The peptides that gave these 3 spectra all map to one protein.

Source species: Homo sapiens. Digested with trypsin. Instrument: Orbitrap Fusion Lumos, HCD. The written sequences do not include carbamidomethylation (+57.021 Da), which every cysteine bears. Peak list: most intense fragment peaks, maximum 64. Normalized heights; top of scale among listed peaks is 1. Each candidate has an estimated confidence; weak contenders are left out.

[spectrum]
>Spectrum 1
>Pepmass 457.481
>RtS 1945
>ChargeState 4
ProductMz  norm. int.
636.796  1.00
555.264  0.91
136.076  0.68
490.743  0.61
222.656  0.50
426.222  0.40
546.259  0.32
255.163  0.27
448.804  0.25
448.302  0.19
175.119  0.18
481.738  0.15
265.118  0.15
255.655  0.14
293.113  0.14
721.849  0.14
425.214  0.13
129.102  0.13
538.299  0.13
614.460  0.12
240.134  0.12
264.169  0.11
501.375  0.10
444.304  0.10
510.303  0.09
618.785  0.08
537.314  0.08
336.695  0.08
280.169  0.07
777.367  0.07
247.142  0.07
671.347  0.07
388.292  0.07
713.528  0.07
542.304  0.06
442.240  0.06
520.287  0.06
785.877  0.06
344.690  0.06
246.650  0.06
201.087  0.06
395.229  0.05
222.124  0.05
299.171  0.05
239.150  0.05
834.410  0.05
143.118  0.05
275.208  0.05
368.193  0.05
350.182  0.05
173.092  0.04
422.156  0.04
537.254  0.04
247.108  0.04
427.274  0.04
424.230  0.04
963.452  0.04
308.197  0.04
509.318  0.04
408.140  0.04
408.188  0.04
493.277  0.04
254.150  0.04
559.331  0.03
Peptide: QKQGIYEEYEDIRR, 99%
Ion assignments: 175.119 is y1, 444.304 is y3, 222.656 is y3++, 559.331 is y4, 280.169 is y4++, 344.690 is y5++, 426.222 is y6++, 490.743 is y7++, 555.264 is y8++, 636.796 is y9++, 721.849 is y11++, 785.877 is y12++, 442.240 is b4, 427.274 is y3-NH3, 542.304 is y4-NH3, 671.347 is y5-NH3, 834.410 is y6-NH3, 963.452 is y7-NH3, 481.738 is y7-H2O++, 546.259 is y8-H2O++, 777.367 is y12-NH3++, 239.150 is b2-H2O, 240.134 is b2-NH3, 368.193 is b3-NH3, 424.230 is b4-H2O, 425.214 is b4-NH3, 537.314 is b5-H2O, 538.299 is b5-NH3, 265.118 is internal YE-CO, 293.113 is internal YE, 299.171 is internal QGI, 408.140 is internal YED, 422.156 is internal YEE, 136.076 is immonium Y

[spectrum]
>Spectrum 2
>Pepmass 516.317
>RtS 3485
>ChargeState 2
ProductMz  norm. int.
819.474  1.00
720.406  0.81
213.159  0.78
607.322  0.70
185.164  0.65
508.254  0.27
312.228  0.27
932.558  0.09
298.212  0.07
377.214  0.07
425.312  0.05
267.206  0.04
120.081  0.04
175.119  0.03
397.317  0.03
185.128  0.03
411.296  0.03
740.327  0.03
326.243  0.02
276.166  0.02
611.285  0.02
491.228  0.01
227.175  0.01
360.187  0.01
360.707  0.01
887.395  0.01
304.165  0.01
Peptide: VLVIVMTTR, 99%
Ion assignments: 175.119 is y1, 276.166 is y2, 377.214 is y3, 508.254 is y4, 607.322 is y5, 304.165 is y5++, 720.406 is y6, 360.707 is y6++, 819.474 is y7, 932.558 is y8, 213.159 is b2, 312.228 is b3, 425.312 is b4, 360.187 is y3-NH3, 491.228 is y4-NH3, 185.164 is a2, 397.317 is a4, 326.243 is internal LVI

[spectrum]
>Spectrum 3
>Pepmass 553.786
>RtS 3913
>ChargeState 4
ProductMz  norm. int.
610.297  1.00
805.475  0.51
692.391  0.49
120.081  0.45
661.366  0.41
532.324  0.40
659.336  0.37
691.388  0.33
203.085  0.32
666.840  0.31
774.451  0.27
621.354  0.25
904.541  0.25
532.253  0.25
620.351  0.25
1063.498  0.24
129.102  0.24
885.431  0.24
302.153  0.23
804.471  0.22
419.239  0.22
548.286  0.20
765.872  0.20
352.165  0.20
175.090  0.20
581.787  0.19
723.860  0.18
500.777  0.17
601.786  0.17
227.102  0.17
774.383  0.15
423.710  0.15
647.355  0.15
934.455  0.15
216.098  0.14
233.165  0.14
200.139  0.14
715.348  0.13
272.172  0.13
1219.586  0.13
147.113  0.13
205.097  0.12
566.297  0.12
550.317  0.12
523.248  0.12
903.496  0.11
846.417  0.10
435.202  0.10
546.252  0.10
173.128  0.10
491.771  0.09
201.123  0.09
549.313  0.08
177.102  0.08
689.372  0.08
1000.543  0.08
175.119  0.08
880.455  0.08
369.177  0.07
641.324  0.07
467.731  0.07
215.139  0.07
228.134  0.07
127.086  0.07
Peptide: FGFLTVTNLGVENMNHYKK, 99%
Ion assignments: 147.113 is y1, 689.372 is y5, 934.455 is y7, 467.731 is y7++, 1063.498 is y8, 532.253 is y8++, 581.787 is y9++, 1219.586 is y10, 610.297 is y10++, 666.840 is y11++, 723.860 is y12++, 774.383 is y13++, 205.097 is b2, 352.165 is b3, 566.297 is b5, 880.455 is b8, 129.102 is y1-H2O, 523.248 is y8-H2O++, 601.786 is y10-NH3++, 715.348 is y12-NH3++, 765.872 is y13-NH3++, 548.286 is b5-H2O, 647.355 is b6-H2O, 177.102 is a2, 120.081 is immonium F

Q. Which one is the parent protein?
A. Tyrosine-protein phosphatase non-receptor type 9 (PTPN9, P43378).

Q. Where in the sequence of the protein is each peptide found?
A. QKQGIYEEYEDIRR (299-312), VLVIVMTTR (395-403), FGFLTVTNLGVENMNHYKK (426-444).

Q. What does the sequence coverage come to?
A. Coverage by residue: 42 of 593 (7%).